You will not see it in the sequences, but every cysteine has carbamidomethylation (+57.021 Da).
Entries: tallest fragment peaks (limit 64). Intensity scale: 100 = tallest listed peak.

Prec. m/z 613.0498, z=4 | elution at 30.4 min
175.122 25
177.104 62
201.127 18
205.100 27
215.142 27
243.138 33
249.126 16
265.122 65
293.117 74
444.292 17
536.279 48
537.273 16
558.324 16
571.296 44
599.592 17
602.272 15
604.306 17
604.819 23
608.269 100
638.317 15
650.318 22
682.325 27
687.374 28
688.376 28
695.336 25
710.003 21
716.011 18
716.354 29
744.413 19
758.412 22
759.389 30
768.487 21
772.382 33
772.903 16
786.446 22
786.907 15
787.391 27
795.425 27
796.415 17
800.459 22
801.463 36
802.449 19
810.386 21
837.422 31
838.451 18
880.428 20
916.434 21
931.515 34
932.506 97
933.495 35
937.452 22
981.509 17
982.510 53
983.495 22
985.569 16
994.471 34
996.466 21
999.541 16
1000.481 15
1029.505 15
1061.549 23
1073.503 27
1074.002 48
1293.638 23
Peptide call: VGFGTNNSEHITYLEHNPYEK
How sure: 0.90
Other possibilities: n/a
Modified residues: none
Formula: C109H157N29O36
Calculated mass: 2448.1346 Da
Precursor mass error: +14.5 ppm
From protein: Cell division cycle 5-like protein (CDC5L, Q99459)
Position in protein: 603-623
Peptide ends: one end was not made by the enzyme
Residues whose order the peaks leave open: V1-F3, G4-T5, S8-E9, H10-I11, T12-Y13, P18-K21
Annotated peaks: 1074.002 (y18(2+) isotope), 536.279 (y4), 994.471 (y16(2+)), 772.382 (y12(2+)), 787.391 (y6), 1073.503 (y18(2+)), 695.336 (y11-17(2+)), 1293.638 (y10), 937.452 (y15(2+)), 650.318 (y5), 916.434 (y7), 880.428 (y14(2+)), 716.011 (y18(3+)), 1029.505 (y8), 638.317 (y10-18(2+))

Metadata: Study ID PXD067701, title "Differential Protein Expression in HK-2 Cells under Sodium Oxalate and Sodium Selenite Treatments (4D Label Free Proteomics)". In terms of species, the sample is from Homo sapiens. Sample conditions: strain: HK-2; material: cells. Digestion was done with trypsin. MS/MS on Q Exactive, fragmentation by HCD.